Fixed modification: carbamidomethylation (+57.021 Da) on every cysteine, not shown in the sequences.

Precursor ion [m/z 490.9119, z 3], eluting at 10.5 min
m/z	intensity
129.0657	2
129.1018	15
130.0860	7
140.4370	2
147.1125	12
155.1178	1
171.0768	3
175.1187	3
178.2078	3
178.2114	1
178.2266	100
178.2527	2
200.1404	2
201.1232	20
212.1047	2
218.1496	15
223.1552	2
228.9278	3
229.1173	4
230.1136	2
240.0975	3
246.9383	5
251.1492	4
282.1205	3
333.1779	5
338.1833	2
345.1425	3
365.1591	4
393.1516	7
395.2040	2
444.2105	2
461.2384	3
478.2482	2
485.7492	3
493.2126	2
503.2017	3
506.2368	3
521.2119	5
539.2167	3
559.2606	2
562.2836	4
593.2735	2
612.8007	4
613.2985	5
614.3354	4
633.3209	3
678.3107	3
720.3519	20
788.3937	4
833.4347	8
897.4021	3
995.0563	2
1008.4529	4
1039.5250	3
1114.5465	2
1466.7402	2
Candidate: VEQGSHISATQDAK - 99%
Modifications: none
Formula: C60H99N19O24
Precursor error: +1.9 ppm
Share of listed intensity explained: 44%
Cleavages seen: 11 of 13
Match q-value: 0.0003
Neutral mass: 1469.714 Da
Residues the ladder does not order: V1-E2, G4-S5
What each peak is: 147.11 is y1 +K, 218.15 is y2 +A, 333.18 is y3 +D, 461.24 is y4 +Q, 562.28 is y5 +T, 633.32 is y6 +A, 720.35 is y7 +S, 833.43 is y8 +I, 485.75 is y9 2+ +H, 1114.55 is y11 +GS, 229.12 is b2 +VE, 129.10 is y1-H2O, 130.09 is y1-NH3, 200.14 is y2-H2O, 444.21 is y4-NH3, 1039.53 is y10-H2O, 612.80 is y12-H2O 2+, 613.30 is y12-NH3 2+, 201.12 is a2, 282.12 is int(GSH), 338.18 is int(SHI), 345.14 is int(TQD), 395.20 is int(GSHI)

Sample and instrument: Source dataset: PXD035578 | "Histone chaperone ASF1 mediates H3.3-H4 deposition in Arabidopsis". The sample was taken from Arabidopsis thaliana. Sample details: strain: Col-0; method: IP-MS, 140 min gradient, Orbitrap. Proteins were proteolysed with trypsin. Precursor fragmentation: HCD.